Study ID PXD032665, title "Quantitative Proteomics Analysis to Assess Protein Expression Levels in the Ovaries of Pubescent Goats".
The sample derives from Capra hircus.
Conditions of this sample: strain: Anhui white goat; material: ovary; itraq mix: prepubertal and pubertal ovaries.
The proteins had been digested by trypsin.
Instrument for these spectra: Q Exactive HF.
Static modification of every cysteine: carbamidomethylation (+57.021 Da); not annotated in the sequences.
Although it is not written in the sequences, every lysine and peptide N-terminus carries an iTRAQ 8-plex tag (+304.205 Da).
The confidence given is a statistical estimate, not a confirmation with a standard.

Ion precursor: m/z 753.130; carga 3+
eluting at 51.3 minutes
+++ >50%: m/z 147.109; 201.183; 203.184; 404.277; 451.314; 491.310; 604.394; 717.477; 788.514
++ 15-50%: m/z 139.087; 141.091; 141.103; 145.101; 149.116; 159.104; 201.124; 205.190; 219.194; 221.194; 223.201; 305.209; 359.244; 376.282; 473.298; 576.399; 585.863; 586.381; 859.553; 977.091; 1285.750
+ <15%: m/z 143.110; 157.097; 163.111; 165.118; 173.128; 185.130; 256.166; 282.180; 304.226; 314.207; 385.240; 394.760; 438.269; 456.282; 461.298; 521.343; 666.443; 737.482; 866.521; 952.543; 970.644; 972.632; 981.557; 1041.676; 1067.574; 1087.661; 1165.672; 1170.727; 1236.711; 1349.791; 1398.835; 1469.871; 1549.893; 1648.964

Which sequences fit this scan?
VSILAAIDEASKK (99%)

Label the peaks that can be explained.
404.277 b1, 604.394 b3, 491.310 b2, 717.477 b4, 788.514 b5, 451.314 y1, 305.209 intact tag, 859.553 b6, 473.298 b2-H2O, 586.381 b3-H2O, 376.282 a1, 576.399 a3, 585.863 y5(2+), 1285.750 y6, 201.124 internal SI, 314.207 internal SIL, 1087.661 b8, 173.128 internal SI-CO, 970.644 y3, 972.632 b7, 521.343 y4(2+), 1170.727 y5, 1041.676 y4, 256.166 internal LAA, 1398.835 y7, 385.240 internal SILA, 1469.871 y8

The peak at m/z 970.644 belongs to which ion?
Peak at m/z 970.644, assigned y3: the last 3 residues (SKK), charge 1+.